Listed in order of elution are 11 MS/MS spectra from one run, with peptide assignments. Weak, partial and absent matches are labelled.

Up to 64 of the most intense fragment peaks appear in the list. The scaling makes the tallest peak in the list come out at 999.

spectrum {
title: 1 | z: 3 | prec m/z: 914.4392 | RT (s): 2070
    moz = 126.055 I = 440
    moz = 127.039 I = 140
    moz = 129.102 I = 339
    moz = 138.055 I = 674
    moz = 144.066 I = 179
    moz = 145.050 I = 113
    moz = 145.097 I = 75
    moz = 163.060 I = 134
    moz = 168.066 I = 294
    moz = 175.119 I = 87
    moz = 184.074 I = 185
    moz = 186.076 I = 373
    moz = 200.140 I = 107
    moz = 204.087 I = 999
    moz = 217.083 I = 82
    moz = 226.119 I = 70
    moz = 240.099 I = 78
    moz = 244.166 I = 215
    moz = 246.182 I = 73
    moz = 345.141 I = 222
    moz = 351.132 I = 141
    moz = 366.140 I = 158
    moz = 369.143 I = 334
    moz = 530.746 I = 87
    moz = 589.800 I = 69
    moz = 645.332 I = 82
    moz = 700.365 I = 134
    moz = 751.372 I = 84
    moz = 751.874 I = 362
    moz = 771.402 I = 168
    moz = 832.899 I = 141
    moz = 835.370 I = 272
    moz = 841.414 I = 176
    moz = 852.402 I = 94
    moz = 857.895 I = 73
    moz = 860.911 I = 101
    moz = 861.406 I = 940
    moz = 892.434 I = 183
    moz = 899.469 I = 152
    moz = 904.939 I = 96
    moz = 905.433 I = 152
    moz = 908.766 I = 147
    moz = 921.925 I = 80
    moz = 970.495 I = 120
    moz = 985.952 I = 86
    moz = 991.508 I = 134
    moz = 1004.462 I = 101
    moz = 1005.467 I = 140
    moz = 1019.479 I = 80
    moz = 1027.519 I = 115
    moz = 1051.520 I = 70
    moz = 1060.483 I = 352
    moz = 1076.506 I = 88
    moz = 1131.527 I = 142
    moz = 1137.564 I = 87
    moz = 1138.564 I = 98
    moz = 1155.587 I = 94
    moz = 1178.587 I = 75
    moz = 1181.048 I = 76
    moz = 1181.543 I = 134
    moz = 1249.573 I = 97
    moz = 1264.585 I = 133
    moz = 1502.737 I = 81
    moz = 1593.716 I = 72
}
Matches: unknown

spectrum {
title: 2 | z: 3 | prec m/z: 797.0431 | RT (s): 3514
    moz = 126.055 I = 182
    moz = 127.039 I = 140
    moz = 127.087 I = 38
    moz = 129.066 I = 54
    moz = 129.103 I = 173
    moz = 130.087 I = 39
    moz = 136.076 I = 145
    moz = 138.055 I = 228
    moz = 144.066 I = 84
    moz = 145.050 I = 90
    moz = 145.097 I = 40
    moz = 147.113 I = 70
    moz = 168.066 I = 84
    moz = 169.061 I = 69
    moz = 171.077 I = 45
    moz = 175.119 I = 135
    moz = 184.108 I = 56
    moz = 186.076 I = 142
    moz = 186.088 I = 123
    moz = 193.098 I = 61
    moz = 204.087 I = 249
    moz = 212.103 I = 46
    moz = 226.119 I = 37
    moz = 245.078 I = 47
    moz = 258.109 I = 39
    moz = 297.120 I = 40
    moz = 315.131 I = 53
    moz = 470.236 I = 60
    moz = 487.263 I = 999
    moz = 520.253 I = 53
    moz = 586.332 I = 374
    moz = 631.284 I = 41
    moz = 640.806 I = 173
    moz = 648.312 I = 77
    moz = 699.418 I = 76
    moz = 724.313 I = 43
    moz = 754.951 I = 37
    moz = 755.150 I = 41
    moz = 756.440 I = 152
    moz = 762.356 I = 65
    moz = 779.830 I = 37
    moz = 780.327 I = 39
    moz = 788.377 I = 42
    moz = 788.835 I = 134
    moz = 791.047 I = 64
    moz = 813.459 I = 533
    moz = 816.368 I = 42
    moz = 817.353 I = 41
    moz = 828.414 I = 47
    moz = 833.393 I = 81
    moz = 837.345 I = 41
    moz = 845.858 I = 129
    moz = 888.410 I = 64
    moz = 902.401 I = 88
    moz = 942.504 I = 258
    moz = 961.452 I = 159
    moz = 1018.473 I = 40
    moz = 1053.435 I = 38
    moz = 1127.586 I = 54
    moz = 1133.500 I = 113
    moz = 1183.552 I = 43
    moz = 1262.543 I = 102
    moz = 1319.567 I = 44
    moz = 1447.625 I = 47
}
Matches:
* [Carbamidomethyl]-GPPPNQGGAQGDEGQEGGIVPSQR [50%]
* something else [50%]
Labelled peaks: {"129.066": "GA internal", "175.119": "y1", "184.108": "a2", "186.088": "QG internal", "212.103": "b2", "245.078": "DE internal", "258.109": "QE internal", "297.120": "EGQ-H2O internal", "315.131": "EGQ internal", "470.236": "y4-NH3", "487.263": "y4", "520.253": "b5", "586.332": "y5", "631.284": "b6-NH3", "648.312": "b6", "699.418": "y6", "756.440": "y7", "762.356": "b8", "791.047": "precursor-H2O 3+", "813.459": "y8", "816.368": "b9-NH3", "833.393": "b9", "942.504": "y9", "961.452": "b10", "1018.473": "b11", "1127.586": "y11", "1133.500": "b12", "1262.543": "b13", "1319.567": "b14", "1447.625": "b15"}

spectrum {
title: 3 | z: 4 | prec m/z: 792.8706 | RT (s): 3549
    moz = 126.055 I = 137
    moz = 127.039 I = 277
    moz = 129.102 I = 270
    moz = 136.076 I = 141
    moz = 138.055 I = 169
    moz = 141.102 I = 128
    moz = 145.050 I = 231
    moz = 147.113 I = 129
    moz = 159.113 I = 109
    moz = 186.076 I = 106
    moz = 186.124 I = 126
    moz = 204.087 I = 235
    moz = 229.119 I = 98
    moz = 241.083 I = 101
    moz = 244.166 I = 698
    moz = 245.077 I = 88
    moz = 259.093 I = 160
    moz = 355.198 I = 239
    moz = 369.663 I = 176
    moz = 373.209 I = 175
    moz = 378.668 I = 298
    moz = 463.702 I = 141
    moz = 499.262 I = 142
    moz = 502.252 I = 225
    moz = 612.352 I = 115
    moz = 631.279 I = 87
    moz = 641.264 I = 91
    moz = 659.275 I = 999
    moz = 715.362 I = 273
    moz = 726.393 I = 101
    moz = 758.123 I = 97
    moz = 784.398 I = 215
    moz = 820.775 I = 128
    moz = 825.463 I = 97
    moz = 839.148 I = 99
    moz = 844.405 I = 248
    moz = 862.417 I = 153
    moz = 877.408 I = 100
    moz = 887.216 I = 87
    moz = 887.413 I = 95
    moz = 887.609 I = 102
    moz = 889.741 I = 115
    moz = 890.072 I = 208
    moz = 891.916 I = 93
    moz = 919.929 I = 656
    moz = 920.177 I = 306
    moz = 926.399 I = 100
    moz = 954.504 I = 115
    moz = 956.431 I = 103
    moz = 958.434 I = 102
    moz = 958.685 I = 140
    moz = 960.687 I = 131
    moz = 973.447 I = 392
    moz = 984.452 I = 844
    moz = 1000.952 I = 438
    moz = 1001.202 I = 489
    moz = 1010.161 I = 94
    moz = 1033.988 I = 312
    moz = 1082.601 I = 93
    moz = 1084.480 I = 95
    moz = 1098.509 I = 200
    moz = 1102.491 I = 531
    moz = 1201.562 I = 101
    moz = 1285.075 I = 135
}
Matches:
* [Carbamidomethyl]-KVQNQAVEKPAENDDDEVEEENVEEPK [60%]
* K[Carbamidomethyl]VQNQAVEKPAENDDDEVEEENVEEPK [20%]
* something else [20%]
Same sequence; the site is what is uncertain.
Labelled peaks, assuming the first: {"129.102": "y1-H2O", "147.113": "y1", "186.124": "b1", "229.119": "VE internal", "241.083": "EE-H2O internal", "244.166": "y2", "245.077": "DE internal", "259.093": "EE internal", "355.198": "y3-H2O", "373.209": "y3", "502.252": "y4", "715.362": "y6", "726.393": "b6", "825.463": "b7", "844.405": "y7", "862.417": "b15 2+", "889.741": "b23 3+", "890.072": "b23 3+ iso1", "919.929": "b16 2+", "954.504": "b8", "973.447": "y8", "984.452": "b17 2+", "1033.988": "b18 2+", "1082.601": "b9", "1084.480": "y9-H2O", "1098.509": "b19 2+", "1102.491": "y9", "1201.562": "y10"}

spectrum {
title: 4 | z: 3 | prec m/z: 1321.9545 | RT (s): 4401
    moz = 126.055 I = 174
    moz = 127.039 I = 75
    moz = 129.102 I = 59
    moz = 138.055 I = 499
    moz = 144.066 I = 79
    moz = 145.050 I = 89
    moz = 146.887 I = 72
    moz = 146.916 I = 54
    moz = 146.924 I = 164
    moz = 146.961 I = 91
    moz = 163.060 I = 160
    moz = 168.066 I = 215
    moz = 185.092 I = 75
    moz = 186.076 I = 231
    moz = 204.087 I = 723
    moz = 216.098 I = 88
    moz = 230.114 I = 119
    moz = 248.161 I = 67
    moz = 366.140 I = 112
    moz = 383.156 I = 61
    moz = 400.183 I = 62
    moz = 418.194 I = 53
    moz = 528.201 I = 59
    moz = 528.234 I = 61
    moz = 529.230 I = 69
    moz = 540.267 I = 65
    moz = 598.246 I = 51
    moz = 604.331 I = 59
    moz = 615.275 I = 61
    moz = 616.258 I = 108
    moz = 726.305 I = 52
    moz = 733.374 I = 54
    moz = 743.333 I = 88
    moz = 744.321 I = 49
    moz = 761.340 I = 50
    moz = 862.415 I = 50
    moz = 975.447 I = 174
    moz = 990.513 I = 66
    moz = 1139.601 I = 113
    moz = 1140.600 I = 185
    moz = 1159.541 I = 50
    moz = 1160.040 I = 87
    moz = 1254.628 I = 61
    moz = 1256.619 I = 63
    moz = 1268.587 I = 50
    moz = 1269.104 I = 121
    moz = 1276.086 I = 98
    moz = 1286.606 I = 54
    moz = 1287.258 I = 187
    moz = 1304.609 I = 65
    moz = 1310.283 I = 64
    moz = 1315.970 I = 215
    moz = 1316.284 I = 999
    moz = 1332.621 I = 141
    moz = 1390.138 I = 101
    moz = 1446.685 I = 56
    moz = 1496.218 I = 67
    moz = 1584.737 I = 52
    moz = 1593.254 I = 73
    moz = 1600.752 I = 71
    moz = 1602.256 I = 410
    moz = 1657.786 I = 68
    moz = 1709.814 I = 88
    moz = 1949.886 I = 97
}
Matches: unassigned

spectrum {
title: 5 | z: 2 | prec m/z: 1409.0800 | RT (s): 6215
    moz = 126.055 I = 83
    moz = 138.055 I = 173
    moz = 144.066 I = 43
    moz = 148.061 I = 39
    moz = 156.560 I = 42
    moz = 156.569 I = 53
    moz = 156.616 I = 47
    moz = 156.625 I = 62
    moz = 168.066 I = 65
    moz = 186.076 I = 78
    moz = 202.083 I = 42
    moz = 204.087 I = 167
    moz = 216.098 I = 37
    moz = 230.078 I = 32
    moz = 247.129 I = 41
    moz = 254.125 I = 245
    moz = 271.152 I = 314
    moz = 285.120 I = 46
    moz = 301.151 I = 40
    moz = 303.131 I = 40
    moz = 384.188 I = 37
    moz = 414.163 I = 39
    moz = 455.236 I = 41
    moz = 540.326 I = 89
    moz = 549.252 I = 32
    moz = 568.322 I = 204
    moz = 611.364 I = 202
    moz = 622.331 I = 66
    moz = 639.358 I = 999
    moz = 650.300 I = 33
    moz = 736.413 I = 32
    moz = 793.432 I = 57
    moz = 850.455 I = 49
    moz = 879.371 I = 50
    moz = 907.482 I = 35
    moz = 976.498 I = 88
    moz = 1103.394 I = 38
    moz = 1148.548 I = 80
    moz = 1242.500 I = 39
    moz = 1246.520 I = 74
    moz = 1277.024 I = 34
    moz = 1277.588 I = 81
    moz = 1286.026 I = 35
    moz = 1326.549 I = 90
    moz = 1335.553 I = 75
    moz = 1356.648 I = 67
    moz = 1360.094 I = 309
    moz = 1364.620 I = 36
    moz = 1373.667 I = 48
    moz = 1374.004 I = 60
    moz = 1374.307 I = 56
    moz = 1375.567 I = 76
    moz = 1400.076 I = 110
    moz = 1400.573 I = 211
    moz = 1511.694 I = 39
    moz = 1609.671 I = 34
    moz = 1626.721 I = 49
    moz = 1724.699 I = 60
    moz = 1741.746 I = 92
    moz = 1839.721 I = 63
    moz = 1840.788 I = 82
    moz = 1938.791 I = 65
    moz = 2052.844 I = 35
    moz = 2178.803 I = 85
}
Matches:
* NRPSLAPGGGS[Phospho]GDESFDDVNDTTNSVE [98%]
Calculated mass: 2816.1410 Da
Matched intensity: 79%
Labelled peaks: {"148.061": "y1", "202.083": "NS internal", "216.098": "TN internal", "230.078": "ND internal", "247.129": "y2", "254.125": "b2-NH3", "271.152": "b2", "285.120": "TNS-H2O internal", "301.151": "NSV internal", "303.131": "TNS internal", "455.236": "b4", "540.326": "a5", "549.252": "y5", "568.322": "b5", "611.364": "a6", "622.331": "b6-NH3", "639.358": "b6", "650.300": "y6", "736.413": "b7", "793.432": "b8", "850.455": "b9", "879.371": "y8", "907.482": "b10", "976.498": "b11-H3PO4", "1148.548": "b13-H3PO4", "1242.500": "b24 2+", "1246.520": "b13", "1277.024": "b25-H2O 2+", "1277.588": "b14-H3PO4", "1286.026": "b25 2+", "1326.549": "b26-H2O 2+", "1335.553": "b26 2+", "1360.094": "precursor-H3PO4 2+", "1364.620": "b15-H3PO4", "1375.567": "b14", "1400.076": "precursor-H2O 2+", "1400.573": "precursor-NH3 2+", "1511.694": "b16-H3PO4", "1609.671": "b16", "1626.721": "b17-H3PO4", "1724.699": "b17", "1741.746": "b18-H3PO4", "1839.721": "b18", "1938.791": "b19", "2052.844": "b20", "2178.803": "y21"}

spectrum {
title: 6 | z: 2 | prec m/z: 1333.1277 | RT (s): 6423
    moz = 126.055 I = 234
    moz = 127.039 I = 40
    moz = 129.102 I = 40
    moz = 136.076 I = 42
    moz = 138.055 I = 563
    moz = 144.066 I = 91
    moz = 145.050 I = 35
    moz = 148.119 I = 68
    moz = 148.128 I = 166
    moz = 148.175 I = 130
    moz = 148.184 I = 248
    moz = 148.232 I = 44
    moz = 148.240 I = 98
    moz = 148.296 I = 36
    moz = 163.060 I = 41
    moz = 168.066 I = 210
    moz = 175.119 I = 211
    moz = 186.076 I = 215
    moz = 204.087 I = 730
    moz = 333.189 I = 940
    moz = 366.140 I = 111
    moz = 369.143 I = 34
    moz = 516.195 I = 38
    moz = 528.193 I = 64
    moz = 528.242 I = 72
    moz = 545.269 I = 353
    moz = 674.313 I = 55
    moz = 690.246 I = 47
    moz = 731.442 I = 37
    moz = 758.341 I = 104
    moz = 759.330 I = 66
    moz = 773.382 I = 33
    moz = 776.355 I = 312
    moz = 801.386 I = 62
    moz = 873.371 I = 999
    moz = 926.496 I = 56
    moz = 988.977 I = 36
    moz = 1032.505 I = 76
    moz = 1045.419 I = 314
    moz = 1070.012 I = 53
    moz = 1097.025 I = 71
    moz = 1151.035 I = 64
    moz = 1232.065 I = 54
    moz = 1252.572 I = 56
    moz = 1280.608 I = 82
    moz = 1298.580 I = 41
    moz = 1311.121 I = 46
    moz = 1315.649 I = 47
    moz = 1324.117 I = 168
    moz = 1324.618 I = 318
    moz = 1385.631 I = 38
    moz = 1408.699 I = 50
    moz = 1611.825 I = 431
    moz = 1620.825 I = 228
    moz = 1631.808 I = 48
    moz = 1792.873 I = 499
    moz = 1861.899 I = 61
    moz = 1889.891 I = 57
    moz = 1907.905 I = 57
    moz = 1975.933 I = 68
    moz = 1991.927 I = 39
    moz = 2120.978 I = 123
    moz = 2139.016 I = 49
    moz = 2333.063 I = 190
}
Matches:
* SQQEERN[Deamidated]GDLVQGSYSLVEPDGTR [90%]
Calculated mass: 2664.2263 Da
Matched intensity: 51%
Labelled peaks: {"136.076": "Imm-Y", "175.119": "y1", "333.189": "y3", "528.242": "y5-NH3", "545.269": "y5", "674.313": "y6", "758.341": "b6", "773.382": "y7", "873.371": "b7", "1032.505": "y19 2+", "1045.419": "b9", "1097.025": "y20 2+", "1280.608": "y12", "1324.117": "precursor-H2O 2+", "1324.618": "precursor-NH3 2+", "1385.631": "b12", "1620.825": "y15", "1792.873": "y17", "1889.891": "y18-H2O", "1907.905": "y18", "1991.927": "b18", "2120.978": "b19", "2333.063": "b21"}

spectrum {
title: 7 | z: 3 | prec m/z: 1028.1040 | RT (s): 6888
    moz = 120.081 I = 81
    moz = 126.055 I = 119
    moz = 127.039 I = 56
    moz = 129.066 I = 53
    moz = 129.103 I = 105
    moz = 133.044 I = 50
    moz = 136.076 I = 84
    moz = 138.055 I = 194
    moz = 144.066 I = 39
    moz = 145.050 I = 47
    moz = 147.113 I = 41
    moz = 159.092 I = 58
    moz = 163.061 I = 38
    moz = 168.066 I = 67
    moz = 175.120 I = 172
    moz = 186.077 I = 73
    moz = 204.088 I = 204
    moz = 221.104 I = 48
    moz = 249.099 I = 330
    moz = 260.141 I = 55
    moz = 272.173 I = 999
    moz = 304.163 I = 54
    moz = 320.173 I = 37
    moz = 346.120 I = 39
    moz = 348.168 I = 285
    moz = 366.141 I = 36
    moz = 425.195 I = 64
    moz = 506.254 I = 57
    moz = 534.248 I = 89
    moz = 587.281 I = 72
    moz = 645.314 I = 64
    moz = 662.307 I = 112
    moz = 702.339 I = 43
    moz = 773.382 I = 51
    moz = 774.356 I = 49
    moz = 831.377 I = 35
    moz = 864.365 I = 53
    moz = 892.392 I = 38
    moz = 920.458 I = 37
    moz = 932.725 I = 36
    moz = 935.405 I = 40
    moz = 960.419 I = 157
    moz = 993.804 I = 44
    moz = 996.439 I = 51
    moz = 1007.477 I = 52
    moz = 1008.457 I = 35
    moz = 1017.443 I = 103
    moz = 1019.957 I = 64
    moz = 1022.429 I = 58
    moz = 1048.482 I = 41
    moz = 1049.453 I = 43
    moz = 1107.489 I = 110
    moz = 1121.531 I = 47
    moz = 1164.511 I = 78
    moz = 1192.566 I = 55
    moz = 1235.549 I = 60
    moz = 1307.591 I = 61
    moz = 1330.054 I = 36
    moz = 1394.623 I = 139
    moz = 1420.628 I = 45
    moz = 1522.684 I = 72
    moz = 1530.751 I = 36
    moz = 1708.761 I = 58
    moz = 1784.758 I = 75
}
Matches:
* TWHTEH[Carbamidomethyl]FFC[Carbamidomethyl]AQC[Carbamidomethyl]GQQFGEEGFHER [30%]
* something else [70%]
Labelled peaks: {"120.081": "Imm-F", "133.044": "Imm-C(cam)", "159.092": "Imm-W", "175.120": "y1", "260.141": "a2", "304.163": "y2", "425.195": "b3", "645.314": "y5", "774.356": "y6", "960.419": "y8", "996.439": "b7", "1022.429": "precursor-NH3 3+", "1107.489": "y9", "1235.549": "y10", "1420.628": "y12"}

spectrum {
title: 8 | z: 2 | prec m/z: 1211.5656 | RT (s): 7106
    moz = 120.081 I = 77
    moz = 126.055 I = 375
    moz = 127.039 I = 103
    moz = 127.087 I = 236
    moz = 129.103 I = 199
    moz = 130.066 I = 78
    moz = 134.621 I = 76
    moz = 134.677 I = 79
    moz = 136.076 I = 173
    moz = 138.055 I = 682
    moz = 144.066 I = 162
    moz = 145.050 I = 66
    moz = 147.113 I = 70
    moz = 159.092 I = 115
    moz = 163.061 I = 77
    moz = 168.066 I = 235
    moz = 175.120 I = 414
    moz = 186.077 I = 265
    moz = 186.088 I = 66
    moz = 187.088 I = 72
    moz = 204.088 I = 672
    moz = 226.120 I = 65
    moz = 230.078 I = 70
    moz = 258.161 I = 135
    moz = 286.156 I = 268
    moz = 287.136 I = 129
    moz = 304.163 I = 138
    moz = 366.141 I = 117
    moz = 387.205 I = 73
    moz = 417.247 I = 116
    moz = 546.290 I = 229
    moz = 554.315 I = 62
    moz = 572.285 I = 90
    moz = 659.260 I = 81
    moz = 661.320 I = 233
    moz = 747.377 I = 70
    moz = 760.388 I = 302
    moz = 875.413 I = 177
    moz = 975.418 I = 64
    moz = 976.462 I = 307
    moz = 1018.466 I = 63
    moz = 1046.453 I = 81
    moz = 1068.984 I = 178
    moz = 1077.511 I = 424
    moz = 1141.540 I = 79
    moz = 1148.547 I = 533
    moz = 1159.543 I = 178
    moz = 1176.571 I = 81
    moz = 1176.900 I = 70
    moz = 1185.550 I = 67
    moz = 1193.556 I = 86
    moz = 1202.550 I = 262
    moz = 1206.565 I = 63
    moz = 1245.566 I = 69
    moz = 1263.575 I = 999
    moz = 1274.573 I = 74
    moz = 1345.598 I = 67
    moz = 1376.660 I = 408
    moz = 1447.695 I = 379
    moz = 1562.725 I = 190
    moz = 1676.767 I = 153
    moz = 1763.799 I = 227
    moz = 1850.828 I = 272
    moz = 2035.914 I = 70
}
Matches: unassigned

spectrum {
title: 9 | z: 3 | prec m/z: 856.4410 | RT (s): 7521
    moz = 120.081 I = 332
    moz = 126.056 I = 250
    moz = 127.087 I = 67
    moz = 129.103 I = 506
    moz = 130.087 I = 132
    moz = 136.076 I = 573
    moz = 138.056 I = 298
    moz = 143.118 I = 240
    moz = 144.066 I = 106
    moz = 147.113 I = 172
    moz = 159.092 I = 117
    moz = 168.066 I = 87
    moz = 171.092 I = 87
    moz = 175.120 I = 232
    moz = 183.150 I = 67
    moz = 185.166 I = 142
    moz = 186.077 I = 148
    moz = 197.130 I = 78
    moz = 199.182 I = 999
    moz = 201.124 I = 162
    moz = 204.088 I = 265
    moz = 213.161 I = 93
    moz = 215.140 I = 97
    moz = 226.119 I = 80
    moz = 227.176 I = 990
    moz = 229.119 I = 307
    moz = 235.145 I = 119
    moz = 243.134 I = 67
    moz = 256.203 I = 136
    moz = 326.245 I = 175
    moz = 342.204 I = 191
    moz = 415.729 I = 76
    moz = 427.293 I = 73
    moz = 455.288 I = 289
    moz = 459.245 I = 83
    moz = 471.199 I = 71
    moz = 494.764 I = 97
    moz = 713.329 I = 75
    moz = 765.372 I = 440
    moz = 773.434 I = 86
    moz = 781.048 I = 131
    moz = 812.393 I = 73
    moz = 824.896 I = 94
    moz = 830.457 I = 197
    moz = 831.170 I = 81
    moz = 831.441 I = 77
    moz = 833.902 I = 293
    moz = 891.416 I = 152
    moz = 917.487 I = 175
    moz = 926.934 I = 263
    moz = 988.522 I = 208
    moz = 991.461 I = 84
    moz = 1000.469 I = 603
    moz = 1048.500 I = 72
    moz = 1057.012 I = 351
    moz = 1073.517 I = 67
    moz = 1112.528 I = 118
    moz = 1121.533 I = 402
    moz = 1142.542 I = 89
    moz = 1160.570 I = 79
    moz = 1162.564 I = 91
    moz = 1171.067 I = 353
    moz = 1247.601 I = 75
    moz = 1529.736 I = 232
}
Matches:
* LLVEIFADHPGQSGDASGGAGGK[Methyl]GAGGK [75%]
* something else [25%]
Labelled peaks: {"120.081": "Imm-F", "129.103": "y1-H2O", "130.087": "y1-NH3", "147.113": "y1", "185.166": "LV-CO internal", "199.182": "a2", "201.124": "VE-CO internal", "213.161": "LV internal", "215.140": "EI-CO internal", "227.176": "b2", "229.119": "VE internal", "243.134": "EI internal", "326.245": "b3", "342.204": "LVE internal", "415.729": "y11 2+", "427.293": "a4", "455.288": "b4", "459.245": "y12 2+", "471.199": "FADH internal", "494.764": "y13 2+", "765.372": "y19 2+", "773.434": "y10", "781.048": "y26 3+", "824.896": "y20-H2O 2+", "830.457": "y11", "833.902": "y20 2+", "891.416": "y21 2+", "917.487": "y12", "926.934": "y22 2+", "988.522": "y13", "991.461": "y23-H2O 2+", "1000.469": "y23 2+", "1048.500": "y24-NH3 2+", "1057.012": "y24 2+", "1112.528": "y25-H2O 2+", "1121.533": "y25 2+", "1160.570": "y15", "1162.564": "y26-NH3 2+", "1171.067": "y26 2+", "1247.601": "y16", "1529.736": "y19"}

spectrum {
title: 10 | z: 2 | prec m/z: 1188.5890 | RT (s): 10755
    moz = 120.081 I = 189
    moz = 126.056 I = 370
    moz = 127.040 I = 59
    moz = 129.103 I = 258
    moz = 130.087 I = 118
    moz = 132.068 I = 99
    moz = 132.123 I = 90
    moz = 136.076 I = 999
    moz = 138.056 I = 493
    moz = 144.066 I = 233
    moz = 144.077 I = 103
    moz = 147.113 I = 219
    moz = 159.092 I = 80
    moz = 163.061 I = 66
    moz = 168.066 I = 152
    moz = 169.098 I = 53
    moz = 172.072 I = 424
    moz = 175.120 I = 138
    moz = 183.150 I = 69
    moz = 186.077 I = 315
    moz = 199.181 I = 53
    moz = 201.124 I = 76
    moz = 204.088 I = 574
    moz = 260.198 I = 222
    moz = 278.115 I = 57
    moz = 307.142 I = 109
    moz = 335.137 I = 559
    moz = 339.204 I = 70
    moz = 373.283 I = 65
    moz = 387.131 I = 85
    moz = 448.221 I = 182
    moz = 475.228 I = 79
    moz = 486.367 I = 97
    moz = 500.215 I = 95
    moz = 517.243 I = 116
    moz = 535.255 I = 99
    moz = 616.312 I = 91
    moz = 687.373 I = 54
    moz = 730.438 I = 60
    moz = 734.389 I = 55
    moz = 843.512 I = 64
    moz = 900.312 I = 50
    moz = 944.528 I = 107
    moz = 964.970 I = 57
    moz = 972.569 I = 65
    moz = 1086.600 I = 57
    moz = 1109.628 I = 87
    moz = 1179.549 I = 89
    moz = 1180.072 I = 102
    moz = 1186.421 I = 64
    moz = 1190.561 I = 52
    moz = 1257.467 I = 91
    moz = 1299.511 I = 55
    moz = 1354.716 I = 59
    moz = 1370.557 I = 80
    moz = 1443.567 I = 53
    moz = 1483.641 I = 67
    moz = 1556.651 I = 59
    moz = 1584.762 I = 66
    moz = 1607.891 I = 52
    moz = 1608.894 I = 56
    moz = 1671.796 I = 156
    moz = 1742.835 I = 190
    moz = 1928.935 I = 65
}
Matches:
* [Carbamidomethyl]-GGYLSVASDDNMHEIEDLIIK [70%]
* something else [30%]
Labelled peaks: {"129.103": "y1-H2O", "130.087": "y1-NH3", "136.076": "Imm-Y", "144.077": "a2", "147.113": "y1", "172.072": "b2", "201.124": "LS internal", "260.198": "y2", "307.142": "a3", "335.137": "b3", "373.283": "y3", "448.221": "b4", "486.367": "y4", "517.243": "b5-H2O", "535.255": "b5", "616.312": "b6-H2O", "730.438": "y6", "964.970": "y17 2+", "972.569": "y8", "1109.628": "y9", "1180.072": "precursor-NH3 2+", "1354.716": "y11", "1584.762": "y13", "1671.796": "y14", "1742.835": "y15", "1928.935": "y17"}

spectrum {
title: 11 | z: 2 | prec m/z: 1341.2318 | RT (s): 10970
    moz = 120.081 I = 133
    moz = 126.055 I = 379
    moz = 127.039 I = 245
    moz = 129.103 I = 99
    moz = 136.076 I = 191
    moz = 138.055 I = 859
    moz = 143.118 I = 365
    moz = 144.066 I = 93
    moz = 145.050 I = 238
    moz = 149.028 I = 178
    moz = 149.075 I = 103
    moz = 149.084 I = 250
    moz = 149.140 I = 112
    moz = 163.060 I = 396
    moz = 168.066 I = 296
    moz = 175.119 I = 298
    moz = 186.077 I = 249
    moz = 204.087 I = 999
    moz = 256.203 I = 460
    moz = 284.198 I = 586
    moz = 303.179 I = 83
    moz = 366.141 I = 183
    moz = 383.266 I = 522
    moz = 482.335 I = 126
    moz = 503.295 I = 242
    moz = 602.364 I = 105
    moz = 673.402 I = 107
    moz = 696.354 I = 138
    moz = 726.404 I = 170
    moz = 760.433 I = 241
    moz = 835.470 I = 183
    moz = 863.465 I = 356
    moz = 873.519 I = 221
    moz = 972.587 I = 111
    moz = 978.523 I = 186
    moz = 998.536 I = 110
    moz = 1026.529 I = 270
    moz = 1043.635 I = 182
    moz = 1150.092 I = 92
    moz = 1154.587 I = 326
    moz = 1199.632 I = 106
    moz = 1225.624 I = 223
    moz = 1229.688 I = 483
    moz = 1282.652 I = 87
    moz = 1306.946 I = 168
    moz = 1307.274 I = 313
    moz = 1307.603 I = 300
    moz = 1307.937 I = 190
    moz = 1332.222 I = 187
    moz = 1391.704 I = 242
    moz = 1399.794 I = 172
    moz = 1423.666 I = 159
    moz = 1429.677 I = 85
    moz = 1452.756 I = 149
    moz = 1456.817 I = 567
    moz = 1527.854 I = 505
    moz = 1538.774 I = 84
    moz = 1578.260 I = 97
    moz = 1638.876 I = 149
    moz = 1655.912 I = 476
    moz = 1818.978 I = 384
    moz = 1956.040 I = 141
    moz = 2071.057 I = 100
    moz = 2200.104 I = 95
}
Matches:
* [Carbamidomethyl]-ILVVEDHYQAGGIGEAVLSAVSLQR [60%]
* something else [40%]
Labelled peaks: {"136.076": "Imm-Y", "143.118": "a1", "175.119": "y1", "256.203": "a2", "284.198": "b2", "303.179": "y2", "383.266": "b3", "482.335": "b4", "503.295": "y4", "602.364": "y5", "673.402": "y6", "726.404": "b6", "760.433": "y7", "835.470": "a7", "863.465": "b7", "873.519": "y8", "972.587": "y9", "978.523": "y19 2+", "998.536": "a8", "1026.529": "b8", "1150.092": "y22 2+", "1154.587": "b9", "1199.632": "y23 2+", "1225.624": "b10", "1229.688": "y12", "1282.652": "b11", "1332.222": "precursor-H2O 2+", "1399.794": "y14", "1452.756": "b13", "1456.817": "y15", "1527.854": "y16", "1638.876": "y17-NH3", "1655.912": "y17", "1818.978": "y18", "1956.040": "y19", "2071.057": "y20", "2200.104": "y21"}

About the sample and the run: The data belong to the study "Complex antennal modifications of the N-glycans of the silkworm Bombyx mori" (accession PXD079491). Sampled organism(s): Bombyx mori. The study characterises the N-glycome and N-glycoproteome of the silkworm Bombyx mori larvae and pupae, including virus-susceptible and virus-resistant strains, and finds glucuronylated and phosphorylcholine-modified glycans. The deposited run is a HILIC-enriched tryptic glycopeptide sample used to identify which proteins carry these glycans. Conditions of this sample: extract: HILIC glycopeptide enrichment, trypsin in-solution digest. Digestion: trypsin. These are HCD spectra acquired on Q Exactive HF.